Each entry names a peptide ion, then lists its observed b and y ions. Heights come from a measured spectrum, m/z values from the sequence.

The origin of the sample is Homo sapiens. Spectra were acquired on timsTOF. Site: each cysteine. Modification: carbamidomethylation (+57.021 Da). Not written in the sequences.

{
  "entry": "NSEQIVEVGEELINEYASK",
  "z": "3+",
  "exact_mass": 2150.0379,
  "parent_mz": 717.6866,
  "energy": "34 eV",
  "mzs": [305.182, 469.253, 572.267, 626.806, 676.341, 790.396, 910.967, 1351.674],
  "intensities": [63, 91, 65, 90, 66, 68, 100, 17],
  "ion": ["y3", "y8(2+)", "b5", "y11(2+)", "y12(2+)", "y14(2+)", "y16(2+)", "y12"]
}

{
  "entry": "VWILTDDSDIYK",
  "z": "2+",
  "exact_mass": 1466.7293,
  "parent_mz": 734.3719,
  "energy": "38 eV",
  "mzs": [286.155, 310.176, 399.239, 423.260, 512.323, 538.287, 613.371, 625.319, 728.398, 740.346, 855.373, 956.421, 1069.505, 1182.589],
  "intensities": [100, 43, 86, 51, 81, 38, 7, 56, 31, 13, 60, 79, 43, 50],
  "ion": ["b2", "y2", "b3", "y3", "b4", "y4", "b5", "y5", "b6", "y6", "y7", "y8", "y9", "y10"]
}

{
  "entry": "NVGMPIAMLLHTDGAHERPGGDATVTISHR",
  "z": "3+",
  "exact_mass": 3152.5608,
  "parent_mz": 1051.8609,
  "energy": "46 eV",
  "mzs": [399.210, 402.181, 612.317, 683.354, 814.395, 880.943, 884.495, 927.479, 972.483, 988.980, 1040.563, 1236.114, 1271.633, 1376.701],
  "intensities": [99, 30, 100, 66, 45, 95, 37, 47, 58, 84, 64, 24, 56, 70],
  "ion": ["y3", "b4", "b6", "b7", "b8", "y17(2+)", "y8", "b9", "b18(2+)", "y19(2+)", "b10", "y23(2+)", "y24(2+)", "y26(2+)"]
}

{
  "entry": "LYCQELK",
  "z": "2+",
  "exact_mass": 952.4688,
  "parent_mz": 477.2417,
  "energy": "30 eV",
  "mzs": [389.239, 437.185, 517.298, 677.329, 840.392],
  "intensities": [58, 39, 87, 100, 30],
  "ion": ["y3", "b3", "y4", "y5", "y6"]
}

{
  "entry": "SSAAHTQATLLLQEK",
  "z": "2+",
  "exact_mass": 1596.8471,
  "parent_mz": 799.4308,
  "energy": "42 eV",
  "mzs": [246.108, 404.214, 454.204, 517.298, 555.252, 630.382, 683.311, 743.466, 754.348, 844.514, 855.396, 915.551, 968.480, 1043.609, 1081.564, 1144.657, 1194.648],
  "intensities": [45, 78, 48, 61, 36, 90, 100, 56, 42, 58, 56, 46, 22, 35, 80, 21, 51],
  "ion": ["b3", "y3", "b5", "y4", "b6", "y5", "b7", "y6", "b8", "y7", "b9", "y8", "b10", "y9", "b11", "y10", "b12"]
}

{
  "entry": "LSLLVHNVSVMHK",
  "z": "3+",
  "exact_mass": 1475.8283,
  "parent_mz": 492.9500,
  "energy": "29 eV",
  "mzs": [284.172, 314.207, 476.245, 601.313, 638.863, 682.379, 700.381, 814.424, 951.483, 1050.551],
  "intensities": [88, 47, 71, 32, 48, 100, 63, 53, 40, 9],
  "ion": ["y2", "b3", "y8(2+)", "y5", "y11(2+)", "y12(2+)", "y6", "y7", "y8", "y9"]
}